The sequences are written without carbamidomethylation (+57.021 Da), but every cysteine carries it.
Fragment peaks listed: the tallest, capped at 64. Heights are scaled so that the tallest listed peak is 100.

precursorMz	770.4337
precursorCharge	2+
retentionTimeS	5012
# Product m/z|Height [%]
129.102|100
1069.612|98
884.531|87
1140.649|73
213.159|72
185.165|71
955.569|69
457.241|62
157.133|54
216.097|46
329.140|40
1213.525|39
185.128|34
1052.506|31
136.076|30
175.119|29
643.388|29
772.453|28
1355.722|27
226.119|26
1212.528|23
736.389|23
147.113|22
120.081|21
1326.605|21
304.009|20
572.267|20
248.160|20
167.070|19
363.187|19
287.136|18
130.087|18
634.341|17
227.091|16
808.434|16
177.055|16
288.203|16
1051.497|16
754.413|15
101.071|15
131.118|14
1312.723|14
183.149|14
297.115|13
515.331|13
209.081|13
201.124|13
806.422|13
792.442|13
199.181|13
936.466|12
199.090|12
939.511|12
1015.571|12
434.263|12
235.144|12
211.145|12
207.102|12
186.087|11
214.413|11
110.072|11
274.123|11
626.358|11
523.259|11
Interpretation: ALSQANAIQQNILR
Match probability: 99%
Formula: C65H114N22O21 | Monoisotopic mass: 1538.8529 Da | Error: -0.0 ppm | Intensity explained: 32% | Bonds covered: 9 of 13 | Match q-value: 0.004 | Protein: Flagellin (flaA_1, A0AAI8MLL7) | Protein positions: 491-504 | Residues whose order the peaks leave open: A1-L2, S3-Q4, I8-Q9, N11-I12
Fragment assignments: 175.119 y1, 288.203 y2, 515.331 y4, 643.388 y5, 884.531 y7, 955.569 y8, 1069.612 y9, 1140.649 y10, 185.128 b2, 626.358 y5-NH3, 157.133 a2, 287.136 int(SQA), 101.071 Imm-Q

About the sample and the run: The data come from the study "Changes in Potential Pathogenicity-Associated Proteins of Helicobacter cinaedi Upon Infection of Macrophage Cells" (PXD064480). The sample was prepared from Helicobacter cinaedi CCUG 18818 = ATCC BAA-847. Recorded for this sample: strain: ATCC BAA-847. Protease used: trypsin. Instrument for these spectra: Q Exactive HF.